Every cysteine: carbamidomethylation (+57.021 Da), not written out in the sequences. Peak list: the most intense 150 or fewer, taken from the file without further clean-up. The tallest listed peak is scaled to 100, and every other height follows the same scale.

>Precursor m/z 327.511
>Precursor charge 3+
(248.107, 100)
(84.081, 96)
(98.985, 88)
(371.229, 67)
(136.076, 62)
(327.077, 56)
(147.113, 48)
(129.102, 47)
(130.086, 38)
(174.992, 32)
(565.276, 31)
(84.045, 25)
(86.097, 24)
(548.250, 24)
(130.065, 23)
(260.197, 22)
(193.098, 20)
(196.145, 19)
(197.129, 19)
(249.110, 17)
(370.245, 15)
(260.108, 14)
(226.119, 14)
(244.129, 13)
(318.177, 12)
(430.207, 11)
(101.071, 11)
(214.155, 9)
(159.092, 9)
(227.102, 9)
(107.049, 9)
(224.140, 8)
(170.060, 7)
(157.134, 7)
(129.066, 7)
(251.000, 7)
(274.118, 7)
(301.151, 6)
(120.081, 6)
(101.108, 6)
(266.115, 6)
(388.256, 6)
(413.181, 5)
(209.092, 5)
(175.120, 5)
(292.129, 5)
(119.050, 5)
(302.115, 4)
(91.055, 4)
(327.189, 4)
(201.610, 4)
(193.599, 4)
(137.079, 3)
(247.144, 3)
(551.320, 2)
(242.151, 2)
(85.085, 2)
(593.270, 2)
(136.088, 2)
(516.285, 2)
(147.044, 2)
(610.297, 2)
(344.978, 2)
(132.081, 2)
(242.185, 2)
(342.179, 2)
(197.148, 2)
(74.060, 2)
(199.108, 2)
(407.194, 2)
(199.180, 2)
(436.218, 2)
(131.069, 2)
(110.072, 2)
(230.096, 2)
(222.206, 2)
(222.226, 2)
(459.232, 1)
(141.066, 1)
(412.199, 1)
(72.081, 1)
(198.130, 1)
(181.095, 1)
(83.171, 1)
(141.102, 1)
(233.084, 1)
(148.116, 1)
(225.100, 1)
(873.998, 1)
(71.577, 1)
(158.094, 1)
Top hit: KDWYQIK - firm, 99%
PTMs: none
Chemical formula: C47H69N11O12
Calculated monoisotopic mass: 979.5127 Da
From protein: Small ribosomal subunit protein eS1 (RPS1, A0A2J8EEL9)
Position in protein: 27-33
Taxon: Verticillium dahliae
Precursor neutral mass: 979.511 Da
Fragment matches: 147.113 [y1]; 74.060 [y1^2]; 260.197 [y2]; 388.256 [y3]; 551.320 [y4]; 244.129 [b2]; 430.207 [b3]; 593.270 [b4]; 129.102 [y1-18]; 130.086 [y1-17]; 242.185 [y2-18]; 370.245 [y3-18]; 371.229 [y3-17]; 226.119 [b2-18]; 227.102 [b2-17]; 412.199 [b3-18]; 413.181 [b3-17]; 101.108 [a1]; 565.276 [a4]; 84.045 [immonium Q-17]; 84.081 [immonium K-17]; 86.097 [immonium L/I]; 101.071 [immonium Q]; 136.076 [immonium Y]; 159.092 [immonium W]; 85.085 [immonium K-17 13C]; 137.079 [immonium Y 13C]; 148.116 [y1 13C]

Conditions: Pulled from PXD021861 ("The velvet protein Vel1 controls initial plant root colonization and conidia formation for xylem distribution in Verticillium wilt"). The origin of the sample is Verticillium dahliae JR2. Sample conditions: strain: JR2; material: mycelium; medium: potato dextrose medium; time: 72 h growth; extract: GFP-Trap affinity pull-down. Digestion enzyme: trypsin. Spectra from Q Exactive HF. These are deconvoluted peaks, so an ion of higher charge, the precursor included, can appear at its 1+ m/z.